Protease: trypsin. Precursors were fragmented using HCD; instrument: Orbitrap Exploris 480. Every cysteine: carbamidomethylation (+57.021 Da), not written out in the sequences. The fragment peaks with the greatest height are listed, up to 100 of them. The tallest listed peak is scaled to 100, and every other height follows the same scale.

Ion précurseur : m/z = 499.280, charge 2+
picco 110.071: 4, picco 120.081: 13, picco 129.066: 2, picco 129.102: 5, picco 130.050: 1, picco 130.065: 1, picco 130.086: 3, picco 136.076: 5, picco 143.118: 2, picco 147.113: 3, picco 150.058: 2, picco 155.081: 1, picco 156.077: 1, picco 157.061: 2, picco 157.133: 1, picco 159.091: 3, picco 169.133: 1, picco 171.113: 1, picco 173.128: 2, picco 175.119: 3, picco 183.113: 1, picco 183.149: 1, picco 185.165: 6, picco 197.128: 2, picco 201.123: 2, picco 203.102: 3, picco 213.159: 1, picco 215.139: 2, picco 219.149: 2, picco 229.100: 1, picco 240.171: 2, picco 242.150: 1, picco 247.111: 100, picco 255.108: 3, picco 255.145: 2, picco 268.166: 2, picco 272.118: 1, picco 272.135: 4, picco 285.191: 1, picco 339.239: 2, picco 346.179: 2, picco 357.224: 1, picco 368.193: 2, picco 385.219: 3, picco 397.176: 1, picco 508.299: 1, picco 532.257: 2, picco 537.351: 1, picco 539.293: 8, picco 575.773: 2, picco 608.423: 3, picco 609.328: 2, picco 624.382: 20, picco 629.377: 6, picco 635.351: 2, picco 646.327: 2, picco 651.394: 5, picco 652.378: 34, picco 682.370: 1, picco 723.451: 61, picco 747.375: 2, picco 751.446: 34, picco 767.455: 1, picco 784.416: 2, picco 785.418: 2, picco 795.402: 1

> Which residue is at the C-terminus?
M, methionine.

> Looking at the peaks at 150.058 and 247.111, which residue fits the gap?
The difference is 97.053, which corresponds to proline (P), residue mass 97.053.

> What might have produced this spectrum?
1. DRIPGIVPM | almost certain, 99%

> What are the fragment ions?
143.118 -> internal GI-CO, 150.058 -> y1, 155.081 -> internal PG, 169.133 -> internal VP-CO, 171.113 -> internal GI, 185.165 -> internal IV-CO, 197.128 -> internal VP, 213.159 -> internal IV, 229.100 -> y2-H2O, 247.111 -> y2, 255.108 -> b2-NH3, 268.166 -> internal IPG, 272.135 -> b2, 346.179 -> y3, 357.224 -> a3, 368.193 -> b3-NH3, 385.219 -> b3, 539.293 -> b5, 624.382 -> a6, 635.351 -> b6-NH3, 652.378 -> b6, 723.451 -> a7, 751.446 -> b7

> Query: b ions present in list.
b2, b3, b5, b6 and b7.

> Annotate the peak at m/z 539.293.
m/z 539.293 is identified as b5, representing the first 5 residues (DRIPG), charge 1+.

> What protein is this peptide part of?
Retinol-binding protein 3 (RBP3, P12661), residues 1007 to 1015 (not unique: other genes encoding it, 1).

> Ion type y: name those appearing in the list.
y1, y2 and y3.